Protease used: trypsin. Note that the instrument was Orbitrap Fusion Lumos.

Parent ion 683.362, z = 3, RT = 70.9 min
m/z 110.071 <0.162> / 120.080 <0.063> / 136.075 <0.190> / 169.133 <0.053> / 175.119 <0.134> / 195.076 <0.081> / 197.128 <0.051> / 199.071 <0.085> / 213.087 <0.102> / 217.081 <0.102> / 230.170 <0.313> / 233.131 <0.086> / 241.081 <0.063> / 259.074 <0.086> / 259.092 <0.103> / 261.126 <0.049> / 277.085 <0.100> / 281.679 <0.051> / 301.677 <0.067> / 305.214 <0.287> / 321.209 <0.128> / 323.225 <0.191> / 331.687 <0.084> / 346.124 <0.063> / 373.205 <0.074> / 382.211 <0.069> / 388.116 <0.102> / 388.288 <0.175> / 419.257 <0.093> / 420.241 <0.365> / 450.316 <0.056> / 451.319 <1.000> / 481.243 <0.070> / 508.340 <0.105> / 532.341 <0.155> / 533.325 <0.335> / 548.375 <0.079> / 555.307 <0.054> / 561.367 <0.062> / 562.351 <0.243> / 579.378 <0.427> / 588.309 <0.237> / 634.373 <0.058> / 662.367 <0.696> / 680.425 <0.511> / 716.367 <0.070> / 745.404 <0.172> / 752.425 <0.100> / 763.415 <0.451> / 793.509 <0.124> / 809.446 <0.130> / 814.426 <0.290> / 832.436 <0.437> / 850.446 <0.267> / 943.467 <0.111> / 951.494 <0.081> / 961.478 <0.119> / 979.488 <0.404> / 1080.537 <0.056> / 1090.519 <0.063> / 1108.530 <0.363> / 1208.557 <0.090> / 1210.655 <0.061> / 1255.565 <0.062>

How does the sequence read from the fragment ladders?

Precursor record: m/z 683.362 | charge 3+ | neutral mass 2047.064 Da.

y ions: C-terminus first, starting mass water plus a proton (19.018):
y1 451.319: +432.301 = K(+304.21)
y2 579.378: +128.059 = Q
y3 680.425: +101.047 = T
y4 793.509: +113.084 = L/I
Interval from the last y ion to the full peptide (MH+): 1254.56 = unidentified residues

Beginning at a proton (1.007), read the b ions from the N-terminus:
b1 420.241: +419.234 = D with the terminal +304.21
b2 533.325: +113.084 = L/I
b3 662.367: +129.042 = E
b4 763.415: +101.048 = T
b5 850.446: +87.031 = S
b6 979.488: +129.042 = E
b7 1108.530: +129.042 = E
b8 1255.565: +147.035 = M(+15.99)

The matched peptide reads (tmtpro)-DIETSEEM(ox)LTQK(tmtpro) and has a calculated mass of 2047.064 Da. Caveat: nothing in these steps tells L from I.

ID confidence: 0.99
Fragment ions:
  199.071 internal-SE-18
  217.081 internal-SE
  233.131 internal-M(ox)L-28
  241.081 internal-EE-18
  259.074 internal-EM(ox)-18
  259.092 internal-EE
  261.126 internal-M(ox)L
  277.085 internal-EM(ox)
  281.679 y2-17(2+)
  305.214 tag ion
  346.124 internal-SEE
  420.241 b1
  451.319 y1
  533.325 b2
  561.367 y2-18
  562.351 y2-17
  579.378 y2
  634.373 a3
  662.367 b3
  680.425 y3
  745.404 b4-18
  763.415 b4
  793.509 y4
  832.436 b5-18
  850.446 b5
  951.494 a6
  961.478 b6-18
  979.488 b6
  1080.537 a7
  1090.519 b7-18
  1108.530 b7
  1255.565 b8